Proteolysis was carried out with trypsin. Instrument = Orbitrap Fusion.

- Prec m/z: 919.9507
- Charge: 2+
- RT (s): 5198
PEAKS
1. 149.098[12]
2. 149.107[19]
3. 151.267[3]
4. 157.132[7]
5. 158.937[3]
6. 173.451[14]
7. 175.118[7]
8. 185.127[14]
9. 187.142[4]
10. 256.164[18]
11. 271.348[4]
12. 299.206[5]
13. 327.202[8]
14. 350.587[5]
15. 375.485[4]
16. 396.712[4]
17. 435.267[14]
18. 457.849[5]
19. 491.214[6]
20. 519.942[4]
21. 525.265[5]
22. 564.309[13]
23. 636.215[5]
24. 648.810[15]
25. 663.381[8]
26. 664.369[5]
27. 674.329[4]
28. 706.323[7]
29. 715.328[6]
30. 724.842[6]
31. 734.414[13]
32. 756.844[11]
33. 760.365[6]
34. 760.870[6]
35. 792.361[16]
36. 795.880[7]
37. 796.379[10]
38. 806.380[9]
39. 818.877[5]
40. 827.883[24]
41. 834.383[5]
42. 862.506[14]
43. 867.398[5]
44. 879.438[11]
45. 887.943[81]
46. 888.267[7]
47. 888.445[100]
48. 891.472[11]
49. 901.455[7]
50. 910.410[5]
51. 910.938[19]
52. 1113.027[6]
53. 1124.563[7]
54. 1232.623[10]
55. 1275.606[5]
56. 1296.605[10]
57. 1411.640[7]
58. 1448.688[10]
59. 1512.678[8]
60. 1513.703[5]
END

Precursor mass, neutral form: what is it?
Take the m/z, subtract 1.00728, multiply what remains by 2, and you get 1837.887 Da.

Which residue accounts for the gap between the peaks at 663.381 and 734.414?
Observed 71.033, residue mass 71.037, matched to alanine (A).

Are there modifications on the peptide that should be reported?
Yes - oxidation on M9.

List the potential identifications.
1. ALAATDGDM(+15.99)DKAVEFLR 99%

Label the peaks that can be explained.
175.118 y1+ | 435.267 y3+ | 564.309 y4+ | 663.381 y5+ | 734.414 y6+ | 862.506 y7+ | 1124.563 y9+ | 1296.605 y11+ | 648.810 y11++ | 1411.640 y12+ | 706.323 y12++ | 1512.678 y13+ | 756.844 y13++ | 792.361 y14++ | 827.883 y15++ | 185.127 b2+ | 256.164 b3+ | 327.202 b4+ | 715.328 b8+ | 1232.623 y11-CH4SO+ | 674.329 y12-CH4SO++ | 1448.688 y13-CH4SO+ | 760.365 y14-CH4SO++ | 795.880 y15-CH4SO++ | 818.877 y15-H2O++ | 525.265 b6-H2O+ | 157.132 a2+ | 299.206 a4+ | 887.943 parent-CH4SO++ | 910.938 parent-H2O++ | 760.870 y14-CH4SO++ isotope | 796.379 y15-CH4SO++ isotope | 888.445 parent-CH4SO++ isotope

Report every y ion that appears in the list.
y1, y3, y4, y5, y6, y7, y9, y11, y12, y13, y14 and y15.